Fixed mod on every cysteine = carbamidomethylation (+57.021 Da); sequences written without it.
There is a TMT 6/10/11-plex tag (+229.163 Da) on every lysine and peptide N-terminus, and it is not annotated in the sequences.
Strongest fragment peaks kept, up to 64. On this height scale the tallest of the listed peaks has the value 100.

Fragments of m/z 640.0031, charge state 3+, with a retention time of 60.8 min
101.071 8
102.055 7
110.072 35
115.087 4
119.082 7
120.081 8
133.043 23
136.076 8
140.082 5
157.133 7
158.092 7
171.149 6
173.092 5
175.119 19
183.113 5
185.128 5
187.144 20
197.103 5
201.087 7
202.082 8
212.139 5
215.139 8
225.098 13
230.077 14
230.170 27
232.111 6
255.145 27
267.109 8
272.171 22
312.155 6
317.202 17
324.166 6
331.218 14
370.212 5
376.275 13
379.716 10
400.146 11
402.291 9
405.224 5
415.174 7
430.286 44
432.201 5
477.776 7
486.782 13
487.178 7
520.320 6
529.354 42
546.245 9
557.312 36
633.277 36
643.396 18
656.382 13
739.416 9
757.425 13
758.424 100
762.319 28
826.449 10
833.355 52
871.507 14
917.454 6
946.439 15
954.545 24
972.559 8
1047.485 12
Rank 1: SIVNDLTIAESNCPR, near certain, 99%
Mods: only the fixed ones
Calculated mass: 1916.9829 Da
Precursor error: +2.4 ppm
Share of listed intensity explained: 67%
Measured neutral mass: 1916.987 Da
Cleavage: one end was not made by the enzyme
Order not shown by the fragments: none
Peak labels: 175.119 (y1) | 272.171 (y2) | 432.201 (y3) | 546.245 (y4) | 633.277 (y5) | 762.319 (y6) | 833.355 (y7) | 946.439 (y8) | 1047.485 (y9) | 317.202 (b1) | 430.286 (b2) | 529.354 (b3) | 643.396 (b4) | 758.424 (b5) | 871.507 (b6) | 972.559 (b7) | 158.092 (y1-NH3) | 255.145 (y2-NH3) | 415.174 (y3-NH3) | 954.545 (b7-H2O) | 402.291 (a2) | 157.133 (internal IA-CO) | 173.092 (internal AE-CO) | 185.128 (internal IA) | 187.144 (internal LT-CO) | 201.087 (internal AE) | 202.082 (internal SN) | 215.139 (internal LT) | 230.077 (internal ND) | 102.055 (imm(E)) | 133.043 (imm(C(cam))) | 230.170 (tag ion)

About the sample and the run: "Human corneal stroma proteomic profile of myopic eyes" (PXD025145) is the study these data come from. The sample was prepared from Homo sapiens. Experimental condition: run type: fraction series; material: corneal stroma tissue (surgical lenticule); clinical group: myopia; tmt channels: low myopia (3 pools) and high myopia (3 pools); fraction: fraction 5. The protease here was trypsin. Acquired on Q Exactive with HCD.